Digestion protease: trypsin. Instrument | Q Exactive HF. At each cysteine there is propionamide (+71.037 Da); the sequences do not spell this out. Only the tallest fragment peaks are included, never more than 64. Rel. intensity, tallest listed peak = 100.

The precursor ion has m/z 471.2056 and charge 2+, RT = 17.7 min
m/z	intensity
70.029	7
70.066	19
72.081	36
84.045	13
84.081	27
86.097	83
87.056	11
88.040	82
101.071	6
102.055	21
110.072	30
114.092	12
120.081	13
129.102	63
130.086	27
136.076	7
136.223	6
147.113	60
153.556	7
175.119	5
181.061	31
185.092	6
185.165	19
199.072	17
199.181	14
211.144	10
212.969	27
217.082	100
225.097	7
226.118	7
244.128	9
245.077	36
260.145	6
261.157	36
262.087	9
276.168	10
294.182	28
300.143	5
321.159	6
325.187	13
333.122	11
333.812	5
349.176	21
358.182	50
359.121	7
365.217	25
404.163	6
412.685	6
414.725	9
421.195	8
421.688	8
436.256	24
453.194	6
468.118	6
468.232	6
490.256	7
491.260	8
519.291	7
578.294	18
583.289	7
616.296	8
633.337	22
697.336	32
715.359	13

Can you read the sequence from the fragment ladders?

With a charge of 2+, the precursor at m/z 471.2056 amounts to 940.397 Da as a neutral molecule.

The y ladder begins at 19.018 (water plus a proton) and is read from the C-terminus:
y1 147.113: +128.095 = K
y2 294.182: +147.069 = F
y3 365.217: +71.035 = A
y4 436.256: +71.039 = A
y5 583.289: +147.033 = M(+15.99)
y6 697.336: +114.047 = N
MH+ exceeds the last y ion by 244.07, corresponding to perhaps D + E (order unknown)

From the N-terminus, the b series, with one proton (1.007) as its origin:
b2 245.077: +244.070 = perhaps D + E, or M(+15.99) + P (order unknown)
b3 359.121: +114.044 = N

These steps get as far as [244.070]NM[+15.9949]AAFK, leaving the gaps open.

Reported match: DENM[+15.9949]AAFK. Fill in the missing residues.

The gap of 244.070 is DE, calculated 244.070.
Peptide mass: 940.396 Da (calculated).

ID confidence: almost certain
Interpreted peaks:
217.082  a2
88.040  a1
129.102  y1-H2O
147.113  y1
245.077  b2
697.336  y6
294.182  y2
130.086  y1-NH3
84.081  Imm-K-NH3
365.217  y3
436.256  y4
633.337  y6-CH4SO
102.055  Imm-E
84.045  Imm-E-H2O
120.081  Imm-F
333.122  internal NM[+15.9949]A
87.056  Imm-N
519.291  y5-CH4SO
359.121  b3
583.289  y5
404.163  internal NM[+15.9949]AA